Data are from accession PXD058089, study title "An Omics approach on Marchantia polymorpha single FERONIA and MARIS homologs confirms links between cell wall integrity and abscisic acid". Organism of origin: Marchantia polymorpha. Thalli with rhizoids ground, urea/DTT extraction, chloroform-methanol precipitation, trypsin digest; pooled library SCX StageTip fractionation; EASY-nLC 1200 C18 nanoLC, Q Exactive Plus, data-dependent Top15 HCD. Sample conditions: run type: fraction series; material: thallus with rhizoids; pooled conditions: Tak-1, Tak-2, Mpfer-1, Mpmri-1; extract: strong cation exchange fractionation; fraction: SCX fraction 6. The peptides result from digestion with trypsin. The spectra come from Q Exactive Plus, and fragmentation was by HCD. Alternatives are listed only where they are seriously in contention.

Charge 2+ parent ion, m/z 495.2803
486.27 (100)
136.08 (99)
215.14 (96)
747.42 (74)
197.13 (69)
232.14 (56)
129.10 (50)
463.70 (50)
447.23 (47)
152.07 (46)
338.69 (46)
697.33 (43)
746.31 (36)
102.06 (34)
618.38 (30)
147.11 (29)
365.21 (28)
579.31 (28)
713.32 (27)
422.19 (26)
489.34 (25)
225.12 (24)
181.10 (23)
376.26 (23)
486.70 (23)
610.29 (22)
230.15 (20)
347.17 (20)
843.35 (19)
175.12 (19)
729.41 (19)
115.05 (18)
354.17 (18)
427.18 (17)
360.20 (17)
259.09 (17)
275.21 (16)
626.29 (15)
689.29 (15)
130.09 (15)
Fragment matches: 147.11: y1, 275.21: y2, 376.26: y3, 489.34: y4, 618.38: y5, 747.42: y6, 129.10: y1-H2O, 130.09: y1-NH3, 729.41: y6-H2O, 365.21: y6-H2O++, 225.12: b2-H2O, 354.17: b3-H2O, 102.06: a1, 215.14: a2, 486.27: p-H2O++, 230.15: internal TK, 259.09: internal EE
Best hit: EIEELTKK (prob. 99%)
PTMs: none | Chemical formula: C43H76N10O16 | Calculated monoisotopic mass: 988.5441 Da | Source protein: Ribosome-recycling factor, chloroplastic (AXG93_1913s1700, A0A176WIM2) | Residues: 272-279 | Organism: Marchantia polymorpha | Neutral mass: 988.546 Da | Residues the ladder does not order: E1-I2